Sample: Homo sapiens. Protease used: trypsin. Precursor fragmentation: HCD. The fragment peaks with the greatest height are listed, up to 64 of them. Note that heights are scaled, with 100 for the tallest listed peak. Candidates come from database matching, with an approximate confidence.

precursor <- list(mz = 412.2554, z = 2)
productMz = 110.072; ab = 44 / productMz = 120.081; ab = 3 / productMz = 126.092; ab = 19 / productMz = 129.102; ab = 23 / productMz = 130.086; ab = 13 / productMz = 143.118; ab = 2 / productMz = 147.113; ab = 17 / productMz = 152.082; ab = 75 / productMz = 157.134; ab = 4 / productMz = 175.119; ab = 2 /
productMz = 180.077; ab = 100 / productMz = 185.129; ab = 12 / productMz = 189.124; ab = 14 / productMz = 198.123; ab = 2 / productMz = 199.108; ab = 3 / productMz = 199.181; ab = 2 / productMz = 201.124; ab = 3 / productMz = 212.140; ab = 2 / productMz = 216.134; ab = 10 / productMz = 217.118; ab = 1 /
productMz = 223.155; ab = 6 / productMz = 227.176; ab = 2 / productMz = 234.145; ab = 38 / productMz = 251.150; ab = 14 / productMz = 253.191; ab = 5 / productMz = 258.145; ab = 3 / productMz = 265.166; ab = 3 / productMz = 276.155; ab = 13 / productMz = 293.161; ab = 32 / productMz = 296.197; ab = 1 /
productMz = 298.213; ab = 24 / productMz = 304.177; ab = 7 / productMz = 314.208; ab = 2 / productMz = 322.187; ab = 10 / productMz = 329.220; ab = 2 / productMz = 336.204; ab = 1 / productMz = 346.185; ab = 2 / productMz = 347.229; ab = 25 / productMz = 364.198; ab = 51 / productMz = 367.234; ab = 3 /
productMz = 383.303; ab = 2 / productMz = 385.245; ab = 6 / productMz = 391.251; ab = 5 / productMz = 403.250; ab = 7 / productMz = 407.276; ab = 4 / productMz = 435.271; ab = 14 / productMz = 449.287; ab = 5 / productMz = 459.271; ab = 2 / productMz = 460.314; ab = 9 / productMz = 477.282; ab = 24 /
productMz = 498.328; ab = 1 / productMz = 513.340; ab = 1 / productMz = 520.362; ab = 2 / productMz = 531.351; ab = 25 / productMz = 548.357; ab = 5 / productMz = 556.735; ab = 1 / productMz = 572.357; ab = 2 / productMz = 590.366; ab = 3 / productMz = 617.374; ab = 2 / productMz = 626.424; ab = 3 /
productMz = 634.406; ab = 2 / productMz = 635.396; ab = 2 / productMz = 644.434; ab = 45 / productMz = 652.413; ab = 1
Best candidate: [Acetyl]-HLAILSK
Certainty: 0.99
Error: -0.1 ppm
Protein match: Thioredoxin domain-containing protein 9 (TXNDC9, O14530)
Position in protein: 110-116
Protein's organism: Homo sapiens
Fragment annotation:
ion	m/z
Imm-H	110.072
y1-H2O	129.102
y1-NH3	130.086
y1	147.113
a1	152.082
int LA-CO	157.134
b1	180.077
int LA	185.129
int IL-CO	199.181
int LS	201.124
y2-H2O	216.134
y2-NH3	217.118
int IL	227.176
y2	234.145
a2	265.166
b2	293.161
int LAI	298.213
y6-NH3++	314.208
y3-H2O	329.220
a3	336.204
b3-H2O	346.185
y3	347.229
b3	364.198
int AILS	385.245
p-H2O++	403.250
a4	449.287
b4-H2O	459.271
y4	460.314
b4	477.282
y5-H2O	513.340
y5	531.351
b5-H2O	572.357
b5	590.366
y6-H2O	626.424
y6	644.434